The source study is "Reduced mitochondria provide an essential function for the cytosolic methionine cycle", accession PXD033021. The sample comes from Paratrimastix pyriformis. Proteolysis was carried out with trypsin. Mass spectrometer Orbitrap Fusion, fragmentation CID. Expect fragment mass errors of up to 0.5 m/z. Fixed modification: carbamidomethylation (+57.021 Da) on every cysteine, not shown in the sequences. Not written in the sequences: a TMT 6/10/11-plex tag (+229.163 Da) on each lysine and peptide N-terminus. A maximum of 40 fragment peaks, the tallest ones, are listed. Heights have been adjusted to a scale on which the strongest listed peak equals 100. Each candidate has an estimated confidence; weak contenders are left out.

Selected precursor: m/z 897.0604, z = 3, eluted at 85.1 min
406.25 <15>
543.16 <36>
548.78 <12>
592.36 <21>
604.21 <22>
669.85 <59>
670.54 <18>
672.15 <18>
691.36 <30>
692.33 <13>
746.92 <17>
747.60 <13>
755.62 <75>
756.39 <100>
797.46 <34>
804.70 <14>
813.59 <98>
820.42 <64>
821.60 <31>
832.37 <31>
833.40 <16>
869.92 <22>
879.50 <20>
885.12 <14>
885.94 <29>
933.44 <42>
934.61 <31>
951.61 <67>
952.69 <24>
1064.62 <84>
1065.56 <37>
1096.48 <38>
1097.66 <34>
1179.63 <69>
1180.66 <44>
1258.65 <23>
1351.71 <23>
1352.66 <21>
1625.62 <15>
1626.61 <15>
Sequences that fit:
#1 YQAVEMLN(deam)GDNQYTCEHCAR [98%]
PTMs: deamidation on N8 | Chemical formula: C108[13C]4H170N31[15N]O39S3 | Error: +0.9 ppm | Intensity explained: 79% | Bonds covered: 13 of 19 | Protein: Ubiquitin carboxyl-terminal hydrolase 47 (PAPYR_2406, A0ABQ8UQC4) | Protein's organism: Paratrimastix pyriformis | Residues the ladder does not order: Y1-A3, G9-D10, N11-Q12, C18-R20
Identified fragments: {"406.25": "y3", "543.16": "y4", "672.15": "y5", "832.37": "y6", "933.44": "y7", "1096.48": "y8", "548.78": "y8^2+", "669.85": "y10^2+", "755.62": "y12^2+", "1625.62": "y13", "813.59": "y13^2+", "592.36": "b3", "691.36": "b4", "820.42": "b5", "951.61": "b6", "1064.62": "b7", "1179.63": "b8", "1351.71": "b10", "797.46": "b12^2+", "746.92": "y12-H2O^2+", "869.92": "y14^2+ or b13-H2O^2+", "692.33": "b4 isotope", "821.60": "b5 isotope", "833.40": "y6 isotope", "934.61": "y7 isotope", "952.69": "b6 isotope", "1065.56": "b7 isotope", "1180.66": "b8 isotope", "1352.66": "b10 isotope", "1626.61": "y13 isotope"}